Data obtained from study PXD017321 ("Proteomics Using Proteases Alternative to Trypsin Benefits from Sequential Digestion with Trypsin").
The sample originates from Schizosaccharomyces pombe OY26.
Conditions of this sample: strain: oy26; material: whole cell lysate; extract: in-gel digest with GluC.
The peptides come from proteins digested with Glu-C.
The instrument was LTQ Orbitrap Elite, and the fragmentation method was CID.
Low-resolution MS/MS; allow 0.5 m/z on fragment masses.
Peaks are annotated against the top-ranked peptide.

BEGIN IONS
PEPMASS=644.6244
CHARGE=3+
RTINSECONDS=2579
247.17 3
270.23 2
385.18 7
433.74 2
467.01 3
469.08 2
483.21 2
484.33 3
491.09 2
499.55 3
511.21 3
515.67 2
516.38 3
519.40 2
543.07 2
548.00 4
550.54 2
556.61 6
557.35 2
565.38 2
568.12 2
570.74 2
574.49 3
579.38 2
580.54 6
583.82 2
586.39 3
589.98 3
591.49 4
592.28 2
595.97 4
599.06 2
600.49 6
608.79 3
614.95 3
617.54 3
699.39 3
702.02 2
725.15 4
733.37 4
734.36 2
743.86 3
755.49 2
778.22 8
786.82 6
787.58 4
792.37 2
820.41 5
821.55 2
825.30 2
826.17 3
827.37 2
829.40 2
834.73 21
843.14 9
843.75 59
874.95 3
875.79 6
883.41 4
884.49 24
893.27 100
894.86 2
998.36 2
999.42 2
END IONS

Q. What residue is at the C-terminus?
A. Glutamate, i.e. E.

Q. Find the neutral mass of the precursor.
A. Neutral mass = 3 × (m/z − 1.00728) = 1930.851 Da.

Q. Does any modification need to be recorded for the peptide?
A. No, none to report.

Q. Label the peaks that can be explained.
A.
247.17 → y2
484.33 → b5
733.37 → y7
734.36 → y7 iso1
755.49 → b8
786.82 → b16++
820.41 → y8
821.55 → y8 iso1
834.73 → b17-H2O++ or b17-NH3++
843.75 → b17++
883.41 → b9
893.27 → b18++
998.36 → b10
999.42 → b10 iso1

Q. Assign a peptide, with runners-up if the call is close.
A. SGSDHPSSQDNSSKASLVE [high, 99%]

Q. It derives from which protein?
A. CRAL-TRIO domain-containing protein C23B6.04c (SPCC23B6.04c, Q9UU99), residues 394 to 412.

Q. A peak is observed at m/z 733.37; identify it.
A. Assignment for m/z 733.37: y7, i.e. the last 7 residues (SKASLVE), charge 1+.